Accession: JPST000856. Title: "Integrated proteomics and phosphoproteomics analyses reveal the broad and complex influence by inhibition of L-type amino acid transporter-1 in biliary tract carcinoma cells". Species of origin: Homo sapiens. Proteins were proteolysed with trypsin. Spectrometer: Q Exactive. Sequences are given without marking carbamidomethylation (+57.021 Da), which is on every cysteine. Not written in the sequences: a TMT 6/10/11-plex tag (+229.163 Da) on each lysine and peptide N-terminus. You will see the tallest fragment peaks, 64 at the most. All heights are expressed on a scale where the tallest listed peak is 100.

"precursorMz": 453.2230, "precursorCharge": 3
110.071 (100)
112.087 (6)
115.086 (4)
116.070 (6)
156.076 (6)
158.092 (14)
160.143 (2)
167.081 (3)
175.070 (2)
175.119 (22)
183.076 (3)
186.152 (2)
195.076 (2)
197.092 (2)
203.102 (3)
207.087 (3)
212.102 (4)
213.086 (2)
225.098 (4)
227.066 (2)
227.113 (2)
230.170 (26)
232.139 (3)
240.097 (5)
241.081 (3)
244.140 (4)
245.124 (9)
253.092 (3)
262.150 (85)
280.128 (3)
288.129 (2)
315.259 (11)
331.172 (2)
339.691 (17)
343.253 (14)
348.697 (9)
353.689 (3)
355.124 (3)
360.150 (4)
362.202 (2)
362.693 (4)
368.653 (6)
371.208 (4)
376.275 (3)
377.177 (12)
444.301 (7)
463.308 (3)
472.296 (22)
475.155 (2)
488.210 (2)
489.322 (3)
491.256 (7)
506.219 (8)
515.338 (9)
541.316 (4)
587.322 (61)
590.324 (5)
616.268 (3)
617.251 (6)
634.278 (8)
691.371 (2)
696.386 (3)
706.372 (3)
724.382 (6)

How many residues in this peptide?
A total of 9 residues.

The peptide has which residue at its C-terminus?
Arginine [R].

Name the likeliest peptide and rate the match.
LEN[+0.9840]HQEN[+0.9840]SR (99%)

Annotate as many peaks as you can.
175.119 y1, 262.150 y2, 377.177 y3, 506.219 y4, 634.278 y5, 343.253 b1, 472.296 b2, 587.322 b3, 724.382 b4, 362.693 b4(2+), 158.092 y1-NH3, 244.140 y2-H2O, 245.124 y2-NH3, 360.150 y3-NH3, 488.210 y4-H2O, 616.268 y5-H2O, 617.251 y5-NH3, 706.372 b4-H2O, 353.689 b4-H2O(2+), 315.259 a1, 444.301 a2, 696.386 a4, 225.098 N[+0.9840]H-CO internal, 253.092 N[+0.9840]H internal, 110.071 imm(H), 112.087 imm(R-NH3), 230.170 intact tag

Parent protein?
Cell growth-regulating nucleolar protein (LYAR, Q9NX58), residues 208 to 216.

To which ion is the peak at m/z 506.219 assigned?
mz=506.219; ion=y4; description=the last 4 residues (ENSR), charge 1+